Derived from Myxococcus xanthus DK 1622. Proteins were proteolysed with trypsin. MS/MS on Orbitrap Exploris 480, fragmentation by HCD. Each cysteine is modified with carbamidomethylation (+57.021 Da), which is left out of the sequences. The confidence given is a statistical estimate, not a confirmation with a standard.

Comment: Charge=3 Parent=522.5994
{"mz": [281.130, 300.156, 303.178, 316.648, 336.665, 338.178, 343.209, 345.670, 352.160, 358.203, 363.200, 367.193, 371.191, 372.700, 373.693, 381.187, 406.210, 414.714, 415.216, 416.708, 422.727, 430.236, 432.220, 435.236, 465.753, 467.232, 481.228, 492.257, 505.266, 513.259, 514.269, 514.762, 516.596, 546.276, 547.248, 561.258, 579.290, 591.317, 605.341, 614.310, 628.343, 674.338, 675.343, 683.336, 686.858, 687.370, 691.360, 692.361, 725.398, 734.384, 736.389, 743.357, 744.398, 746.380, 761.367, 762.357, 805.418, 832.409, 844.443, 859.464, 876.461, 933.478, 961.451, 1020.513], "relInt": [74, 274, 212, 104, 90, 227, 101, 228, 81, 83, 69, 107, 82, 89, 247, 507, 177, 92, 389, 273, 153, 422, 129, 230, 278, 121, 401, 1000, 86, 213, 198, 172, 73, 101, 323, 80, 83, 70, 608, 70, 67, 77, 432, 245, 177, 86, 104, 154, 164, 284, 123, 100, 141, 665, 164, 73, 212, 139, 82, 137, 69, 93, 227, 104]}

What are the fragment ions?
internal ELG at 300.16, y5^2+ at 303.18, b7-18^2+ at 336.67, b3 at 338.18, b7^2+ at 345.67, internal AELG at 371.19, b8^2+ at 381.19, b9^2+ at 416.71, y3 at 435.24, b10^2+ at 481.23, y4 at 492.26, prec-18^3+ at 516.60, b5 at 546.28, y11^2+ at 579.29, y5 at 605.34, y13-18^2+ at 674.34, y13^2+ at 683.34, y6 at 734.38, b8-18 at 743.36, b8 at 761.37, y7 at 805.42, b9 at 832.41, y8 at 876.46, y9 at 933.48, b10 at 961.45, y10 at 1020.51

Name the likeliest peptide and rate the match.
TVHAHSGAAELGPYR - 0.99

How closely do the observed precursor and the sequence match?
Error in ppm: +1.1 (calculated m/z 522.5988).

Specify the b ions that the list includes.
b3, b5, b7, b8, b9 and b10.